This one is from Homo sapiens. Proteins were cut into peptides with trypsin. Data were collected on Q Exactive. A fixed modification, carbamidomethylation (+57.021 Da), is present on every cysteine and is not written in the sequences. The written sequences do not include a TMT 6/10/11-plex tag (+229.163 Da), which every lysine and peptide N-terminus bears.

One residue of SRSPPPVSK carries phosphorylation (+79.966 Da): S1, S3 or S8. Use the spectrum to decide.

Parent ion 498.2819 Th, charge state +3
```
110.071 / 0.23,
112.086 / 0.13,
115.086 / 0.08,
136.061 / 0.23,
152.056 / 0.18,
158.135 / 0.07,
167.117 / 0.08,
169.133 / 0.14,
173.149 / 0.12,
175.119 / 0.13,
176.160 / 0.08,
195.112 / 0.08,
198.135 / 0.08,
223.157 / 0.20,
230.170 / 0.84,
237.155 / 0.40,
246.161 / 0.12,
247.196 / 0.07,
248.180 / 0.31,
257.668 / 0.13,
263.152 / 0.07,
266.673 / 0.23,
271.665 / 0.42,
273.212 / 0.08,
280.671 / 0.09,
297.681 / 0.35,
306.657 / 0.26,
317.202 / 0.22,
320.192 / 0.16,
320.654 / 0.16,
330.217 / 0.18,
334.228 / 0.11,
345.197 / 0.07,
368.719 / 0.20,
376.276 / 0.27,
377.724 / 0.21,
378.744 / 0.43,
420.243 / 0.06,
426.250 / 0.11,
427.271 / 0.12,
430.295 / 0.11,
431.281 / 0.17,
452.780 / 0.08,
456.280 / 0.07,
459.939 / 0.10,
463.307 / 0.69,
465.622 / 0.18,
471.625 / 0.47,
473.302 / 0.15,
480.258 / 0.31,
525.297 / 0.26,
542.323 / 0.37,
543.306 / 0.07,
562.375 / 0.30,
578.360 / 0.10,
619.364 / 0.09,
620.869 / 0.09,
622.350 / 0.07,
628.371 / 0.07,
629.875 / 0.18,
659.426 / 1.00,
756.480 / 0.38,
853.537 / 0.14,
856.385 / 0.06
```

The site is S3: SRS(ph)PPPVSK. The signal assigned to b2++ at 237.155, b1 at 317.202 and b2 at 473.302 is compatible with S3 and not with S1. It is S3, and not S8, that fits y5++ at 378.744, y2 at 463.307 and y4 at 659.426.

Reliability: 0.99
Fragment matches:
* 659.43 = y4
* 230.17 = whole tag
* 463.31 = y2
* 378.74 = y5++
* 271.67 = b3-H3PO4++
* 237.16 = b2++
* 756.48 = y5
* 542.32 = b3-H3PO4
* 562.38 = y3
* 376.28 = y1
* 317.20 = b1
* 368.72 = b5-H3PO4++
* 330.22 = y4++
* 465.62 = p-H3PO4+++
* 320.65 = b3++
* 320.19 = b4-H3PO4++
* 473.30 = b2
* 853.54 = y6
* 112.09 = imm R-NH3
* 427.27 = y6++
* 167.12 = internal-PP-CO
* 195.11 = internal-PP
* 456.28 = b2-NH3